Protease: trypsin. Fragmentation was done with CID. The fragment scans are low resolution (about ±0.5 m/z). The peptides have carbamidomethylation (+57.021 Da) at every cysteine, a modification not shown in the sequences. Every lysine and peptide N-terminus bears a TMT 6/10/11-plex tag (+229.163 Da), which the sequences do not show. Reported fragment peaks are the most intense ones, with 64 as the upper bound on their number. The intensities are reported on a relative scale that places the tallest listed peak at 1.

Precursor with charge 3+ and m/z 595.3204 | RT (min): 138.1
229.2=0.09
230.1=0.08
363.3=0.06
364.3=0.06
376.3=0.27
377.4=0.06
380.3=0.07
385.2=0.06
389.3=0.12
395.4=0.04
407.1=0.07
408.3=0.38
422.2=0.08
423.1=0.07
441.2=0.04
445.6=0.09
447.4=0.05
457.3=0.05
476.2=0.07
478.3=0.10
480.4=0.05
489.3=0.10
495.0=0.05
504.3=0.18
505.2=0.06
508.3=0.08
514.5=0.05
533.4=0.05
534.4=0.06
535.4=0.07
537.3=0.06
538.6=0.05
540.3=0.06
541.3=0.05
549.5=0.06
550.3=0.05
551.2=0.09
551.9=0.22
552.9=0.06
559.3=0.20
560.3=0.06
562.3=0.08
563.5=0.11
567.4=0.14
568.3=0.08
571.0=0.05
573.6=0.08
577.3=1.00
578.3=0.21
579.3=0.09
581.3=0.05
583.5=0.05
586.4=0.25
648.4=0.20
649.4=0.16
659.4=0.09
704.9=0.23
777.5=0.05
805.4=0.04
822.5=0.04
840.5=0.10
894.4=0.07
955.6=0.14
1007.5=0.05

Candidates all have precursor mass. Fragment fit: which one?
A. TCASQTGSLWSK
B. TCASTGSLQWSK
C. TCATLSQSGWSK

Chosen: B (TCASTGSLQWSK).

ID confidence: 98%
Ion assignments: {"y(1)": 376.3, "y(1) iso1": 377.4, "y(4) 2+": 389.3, "y(6) 2+": 489.3, "b(8) 2+": 504.3, "a(3)": 534.4, "b(9)-H2O 2+ or y(8)-H2O 2+": 559.3, "b(3)": 562.3, "b(11) 2+": 704.9, "y(4)": 777.5, "b(7)": 894.4, "b(8)": 1007.5}